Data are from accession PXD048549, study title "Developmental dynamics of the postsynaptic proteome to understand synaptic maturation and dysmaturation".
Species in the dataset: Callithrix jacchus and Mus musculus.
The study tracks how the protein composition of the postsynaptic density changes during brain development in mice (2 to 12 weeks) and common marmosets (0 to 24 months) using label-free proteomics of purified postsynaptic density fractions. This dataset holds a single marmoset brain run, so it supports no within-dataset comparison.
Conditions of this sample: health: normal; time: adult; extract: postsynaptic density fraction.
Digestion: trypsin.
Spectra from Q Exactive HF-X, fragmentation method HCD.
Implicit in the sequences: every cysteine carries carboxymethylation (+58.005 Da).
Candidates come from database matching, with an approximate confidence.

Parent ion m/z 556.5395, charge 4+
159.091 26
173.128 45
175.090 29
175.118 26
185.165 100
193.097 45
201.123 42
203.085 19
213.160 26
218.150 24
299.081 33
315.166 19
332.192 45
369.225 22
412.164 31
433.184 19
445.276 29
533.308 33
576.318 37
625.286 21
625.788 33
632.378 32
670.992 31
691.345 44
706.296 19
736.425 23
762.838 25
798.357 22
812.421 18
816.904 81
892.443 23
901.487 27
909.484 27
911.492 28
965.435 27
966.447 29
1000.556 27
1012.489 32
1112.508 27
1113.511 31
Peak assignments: nothing assigned
Rank 1: unassigned
Neutral mass: 2222.129 Da